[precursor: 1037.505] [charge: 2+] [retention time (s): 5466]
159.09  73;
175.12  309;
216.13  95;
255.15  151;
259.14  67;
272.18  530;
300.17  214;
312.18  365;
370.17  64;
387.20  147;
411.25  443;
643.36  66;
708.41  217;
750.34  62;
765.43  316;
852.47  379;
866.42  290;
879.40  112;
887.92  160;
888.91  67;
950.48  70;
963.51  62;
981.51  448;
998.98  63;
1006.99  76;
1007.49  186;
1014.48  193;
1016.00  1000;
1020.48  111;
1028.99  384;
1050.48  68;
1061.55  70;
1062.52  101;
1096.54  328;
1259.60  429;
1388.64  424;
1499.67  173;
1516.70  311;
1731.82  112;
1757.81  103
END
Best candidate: [+43.0058]-WISKQEYDESGPSIVHR
Assignment confidence: 90%
Alternative assignments: WISK[+43.0058]QEYDESGPSIVHR - 10%
Modifications: carbamylation on the N-terminus | Formula: C91H136N26O30 | Calculated monoisotopic mass: 2072.9916 Da | Residues whose order the peaks leave open: W1-I2, S3-K4, P12-I14
What each peak is (top candidate):
mz,ion
175.12,y1
312.18,y2
411.25,y3
708.41,y6
765.43,y7
852.47,y8
981.51,y9
1096.54,y10
1259.60,y11
1388.64,y12
1516.70,y13
1731.82,y15
866.42,y15^2+
1499.67,y13-NH3
750.34,y13-NH3^2+
1028.99,precursor-NH3^2+
216.13,internal SK
159.09,imm W

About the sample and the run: The sample originates from Homo sapiens. Note that fragmentation was by HCD.